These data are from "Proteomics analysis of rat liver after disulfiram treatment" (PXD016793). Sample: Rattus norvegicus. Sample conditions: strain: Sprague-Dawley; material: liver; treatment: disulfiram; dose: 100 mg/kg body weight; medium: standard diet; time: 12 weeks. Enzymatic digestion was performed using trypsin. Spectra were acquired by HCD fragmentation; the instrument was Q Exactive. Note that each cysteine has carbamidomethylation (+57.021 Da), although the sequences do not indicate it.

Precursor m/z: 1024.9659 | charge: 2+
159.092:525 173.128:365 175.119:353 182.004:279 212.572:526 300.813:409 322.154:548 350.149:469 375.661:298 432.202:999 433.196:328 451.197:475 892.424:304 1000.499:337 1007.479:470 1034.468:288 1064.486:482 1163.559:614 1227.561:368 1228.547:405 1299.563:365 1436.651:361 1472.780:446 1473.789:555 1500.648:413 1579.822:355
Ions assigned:
175.119 y_1
432.202 y_3
892.424 y_7
1007.479 y_8
1064.486 y_9
1227.561 y_10
350.149 b_2
451.197 b_3
322.154 a_2
159.092 imm. W
Assignment: WYTVNSAYGDTIVM(ox)PCR [99%]
PTMs: oxidation on M14 | Molecular formula: C90H133N23O28S2 | Error: +2.0 ppm | Intensity explained: 44% | Bonds covered: 8 of 16 | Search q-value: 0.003 | Protein: CD166 antigen (Alcam, O35112) | Protein's organism: Rattus norvegicus | Precursor neutral mass: 2047.917 Da | Cleavage: one end was not made by the enzyme | Order not shown by the fragments: W1-Y2, V4-A7, T11-M14, P15-C16